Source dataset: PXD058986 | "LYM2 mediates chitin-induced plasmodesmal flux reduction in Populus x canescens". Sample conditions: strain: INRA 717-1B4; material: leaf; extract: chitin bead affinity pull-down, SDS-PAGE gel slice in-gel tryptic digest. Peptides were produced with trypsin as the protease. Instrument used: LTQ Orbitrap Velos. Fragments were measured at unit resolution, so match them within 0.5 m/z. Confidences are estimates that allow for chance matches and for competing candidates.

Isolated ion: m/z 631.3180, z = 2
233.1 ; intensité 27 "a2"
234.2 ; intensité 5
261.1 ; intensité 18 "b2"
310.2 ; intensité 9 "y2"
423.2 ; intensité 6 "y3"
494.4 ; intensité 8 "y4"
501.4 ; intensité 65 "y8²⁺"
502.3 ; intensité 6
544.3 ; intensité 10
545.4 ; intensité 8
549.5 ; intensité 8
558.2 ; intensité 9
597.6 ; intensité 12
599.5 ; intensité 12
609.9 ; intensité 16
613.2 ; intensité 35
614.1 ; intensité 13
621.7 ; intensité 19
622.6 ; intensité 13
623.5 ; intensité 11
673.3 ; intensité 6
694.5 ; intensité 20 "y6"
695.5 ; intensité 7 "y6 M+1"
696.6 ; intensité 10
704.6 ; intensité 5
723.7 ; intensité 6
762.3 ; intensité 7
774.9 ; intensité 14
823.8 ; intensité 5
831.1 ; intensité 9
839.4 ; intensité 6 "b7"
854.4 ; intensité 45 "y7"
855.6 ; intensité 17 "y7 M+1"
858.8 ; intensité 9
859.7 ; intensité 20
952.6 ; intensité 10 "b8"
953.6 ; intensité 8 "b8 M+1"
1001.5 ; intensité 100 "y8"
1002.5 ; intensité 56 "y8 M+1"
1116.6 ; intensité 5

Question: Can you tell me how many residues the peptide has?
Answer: 10 amino acid residues.

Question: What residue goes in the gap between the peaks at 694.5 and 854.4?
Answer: gap=159.9; residue=cysteine (C) with carbamidomethylation; residue mass=160.0

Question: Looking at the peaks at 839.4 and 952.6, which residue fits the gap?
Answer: The gap comes to 113.2. The residue that fits is leucine or isoleucine (L/I), residue mass 113.1.

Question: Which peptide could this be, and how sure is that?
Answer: {"FLFC[Carbamidomethyl]AEALYK": 0.99}

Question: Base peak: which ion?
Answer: mz=1001.5; ion=y8; description=the last 8 residues (FCAEALYK), charge 1+

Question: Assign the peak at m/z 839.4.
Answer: You are looking at b7 at m/z 839.4, which corresponds to the first 7 residues (FLFCAEA), charge 1+.

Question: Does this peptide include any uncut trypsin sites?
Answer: No site was missed.